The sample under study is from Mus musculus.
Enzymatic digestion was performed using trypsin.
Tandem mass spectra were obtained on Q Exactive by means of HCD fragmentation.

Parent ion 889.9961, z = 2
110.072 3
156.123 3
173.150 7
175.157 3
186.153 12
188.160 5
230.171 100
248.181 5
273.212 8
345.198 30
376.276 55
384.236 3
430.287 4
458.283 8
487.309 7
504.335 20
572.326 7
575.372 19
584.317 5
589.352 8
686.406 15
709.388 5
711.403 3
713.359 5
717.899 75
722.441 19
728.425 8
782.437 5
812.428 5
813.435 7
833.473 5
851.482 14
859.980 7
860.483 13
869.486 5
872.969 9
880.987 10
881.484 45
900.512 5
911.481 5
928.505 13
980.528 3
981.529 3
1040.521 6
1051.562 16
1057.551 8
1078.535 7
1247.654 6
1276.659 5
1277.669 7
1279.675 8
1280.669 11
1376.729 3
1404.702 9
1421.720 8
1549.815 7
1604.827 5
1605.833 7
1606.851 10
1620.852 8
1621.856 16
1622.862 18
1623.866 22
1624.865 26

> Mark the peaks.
{"376.276": "y1 +K(+229.16)", "504.335": "y2 +Q", "575.372": "y3 +A", "722.441": "y4 +F", "851.482": "y5 +E", "980.528": "y6 +E", "1051.562": "y7 +A", "717.899": "y10++ +LNR", "345.198": "b1 +(+229.16)-D", "458.283": "b2 +L", "572.326": "b3 +N", "728.425": "b4 +R", "928.505": "b6 +AE", "1057.551": "b7 +E", "487.309": "y2-NH3", "833.473": "y5-H2O", "709.388": "y10-NH3++", "711.403": "b4-NH3", "782.437": "b5-NH3", "911.481": "b6-NH3", "1040.521": "b7-NH3", "430.287": "a2", "900.512": "a6", "880.987": "precursor-H2O++", "881.484": "precursor-NH3++", "384.236": "int LNR", "230.171": "cleaved tag", "981.529": "y6 13C"}

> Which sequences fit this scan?
(+229.16)-DLNRAEEFAQK(+229.16)
Probability correct: 99%

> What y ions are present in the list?
y1, y2, y3, y4, y5, y6, y7 and y10.

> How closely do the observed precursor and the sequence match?
The m/z should be 889.9937 in theory, so the error is +2.7 ppm.

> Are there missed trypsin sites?
missed=1; after R4.

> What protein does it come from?
Trans-1,2-dihydrobenzene-1,2-diol dehydrogenase (Dhdh, Q9DBB8), residues 38 to 48.